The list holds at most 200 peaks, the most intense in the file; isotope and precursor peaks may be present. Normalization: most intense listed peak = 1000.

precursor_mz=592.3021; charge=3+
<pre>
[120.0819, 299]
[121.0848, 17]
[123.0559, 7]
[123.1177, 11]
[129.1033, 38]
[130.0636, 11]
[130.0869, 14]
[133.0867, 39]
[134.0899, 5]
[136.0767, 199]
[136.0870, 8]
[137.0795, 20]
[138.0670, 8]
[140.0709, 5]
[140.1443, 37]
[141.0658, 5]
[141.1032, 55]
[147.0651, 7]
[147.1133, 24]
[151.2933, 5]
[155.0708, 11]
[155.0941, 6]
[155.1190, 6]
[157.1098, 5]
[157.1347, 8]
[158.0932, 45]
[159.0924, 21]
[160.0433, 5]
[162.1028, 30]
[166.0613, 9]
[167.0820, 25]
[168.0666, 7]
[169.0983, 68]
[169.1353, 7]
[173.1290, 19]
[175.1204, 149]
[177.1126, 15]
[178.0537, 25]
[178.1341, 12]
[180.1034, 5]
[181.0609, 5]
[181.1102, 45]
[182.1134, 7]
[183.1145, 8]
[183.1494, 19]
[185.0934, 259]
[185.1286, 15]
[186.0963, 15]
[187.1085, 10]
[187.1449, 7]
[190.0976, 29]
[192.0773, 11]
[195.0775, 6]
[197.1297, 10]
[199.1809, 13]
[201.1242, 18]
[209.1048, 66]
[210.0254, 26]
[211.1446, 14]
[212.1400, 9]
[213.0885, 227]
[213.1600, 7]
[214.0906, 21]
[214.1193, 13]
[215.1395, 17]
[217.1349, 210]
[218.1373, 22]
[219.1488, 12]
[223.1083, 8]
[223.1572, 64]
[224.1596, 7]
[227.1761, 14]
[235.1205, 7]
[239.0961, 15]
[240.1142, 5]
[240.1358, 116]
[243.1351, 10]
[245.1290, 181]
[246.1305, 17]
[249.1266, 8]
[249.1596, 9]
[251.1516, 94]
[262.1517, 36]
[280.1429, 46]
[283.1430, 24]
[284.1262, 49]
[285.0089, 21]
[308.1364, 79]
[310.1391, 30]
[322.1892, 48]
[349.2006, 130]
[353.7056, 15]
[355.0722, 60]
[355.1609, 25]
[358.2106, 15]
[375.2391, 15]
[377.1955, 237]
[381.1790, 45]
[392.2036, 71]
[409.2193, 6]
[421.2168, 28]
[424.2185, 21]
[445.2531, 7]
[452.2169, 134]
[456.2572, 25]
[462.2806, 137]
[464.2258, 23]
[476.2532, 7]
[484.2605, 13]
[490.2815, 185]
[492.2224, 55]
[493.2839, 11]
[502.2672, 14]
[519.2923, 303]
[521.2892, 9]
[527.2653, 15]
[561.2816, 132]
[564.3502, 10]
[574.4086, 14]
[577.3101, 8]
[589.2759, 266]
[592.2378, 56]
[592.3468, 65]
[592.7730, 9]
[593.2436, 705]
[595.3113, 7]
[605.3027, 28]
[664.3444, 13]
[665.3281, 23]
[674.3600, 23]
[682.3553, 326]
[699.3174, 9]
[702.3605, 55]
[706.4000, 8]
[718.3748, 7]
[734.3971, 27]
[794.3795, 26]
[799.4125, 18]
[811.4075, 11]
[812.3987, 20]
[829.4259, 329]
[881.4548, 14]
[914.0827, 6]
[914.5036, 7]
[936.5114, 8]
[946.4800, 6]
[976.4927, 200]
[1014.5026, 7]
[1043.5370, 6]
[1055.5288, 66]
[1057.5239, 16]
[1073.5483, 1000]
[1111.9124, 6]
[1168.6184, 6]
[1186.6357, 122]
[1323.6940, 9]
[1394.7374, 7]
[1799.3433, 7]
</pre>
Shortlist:
1) PDPAAHLPFFYGSISR: 99%
Bonds covered: 13 of 15
Protein: Tyrosine-protein kinase ZAP-70 (ZAP70, P43403)
Organism: Homo sapiens
Neutral mass: 1773.884 Da
Identified fragments: 120.0819 [Imm-F], 121.0848 [Imm-F 13C], 136.0767 [Imm-Y], 137.0795 [Imm-Y 13C], 141.1032 [int PA-CO], 157.1098 [y1-H2O], 158.0932 [y1-NH3], 169.0983 [int PA], 173.1290 [int SI-CO], 175.1204 [y1], 181.1102 [int AH-CO], 182.1134 [int AH-CO 13C], 183.1145 [int SI-H2O], 183.1494 [int LP-CO], 185.0934 [a2], 186.0963 [a2 13C], 195.0775 [b2-H2O], 201.1242 [int SI], 209.1048 [int AH], 211.1446 [int LP], 213.0885 [b2], 214.0906 [b2 13C], 223.1572 [int HL-CO], 224.1596 [int HL-CO 13C], 240.1358 [int PAA], 245.1290 [y2-NH3], 246.1305 [y2-NH3 13C], 251.1516 [int HL], 262.1517 [y2], 280.1429 [int AAH], 284.1262 [int DPA], 310.1391 [b3], 322.1892 [int AHL], 355.1609 [int DPAA], 358.2106 [y3-NH3], 375.2391 [y3], 377.1955 [int PAAH], 381.1790 [b4], 424.2185 [a5], 452.2169 [b5], 490.2815 [int PAAHL], 502.2672 [y5-NH3], 519.2923 [y5], 561.2816 [a6], 589.2759 [b6], 664.3444 [y6-H2O], 665.3281 [y6-NH3], 682.3553 [y6], 699.3174 [int PFFYGS], 702.3605 [b7], 799.4125 [b8], 811.4075 [y7-H2O], 812.3987 [y7-NH3], 829.4259 [y7], 946.4800 [b9], 976.4927 [y8], 1055.5288 [y9-H2O], 1073.5483 [y9], 1168.6184 [y10-H2O], 1186.6357 [y10], 1323.6940 [y11], 1394.7374 [y12]

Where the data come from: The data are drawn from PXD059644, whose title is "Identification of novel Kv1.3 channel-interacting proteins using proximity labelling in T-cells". Sample organism: Homo sapiens. Experimental condition: strain: Jurkat clone E6-1; material: cells; medium: RPMI-1640 with 10% FBS. For digestion, trypsin was used. Analysis was carried out on Q Exactive. Multiply charged fragments may be listed at their singly charged m/z, since the data were charge-deconvoluted.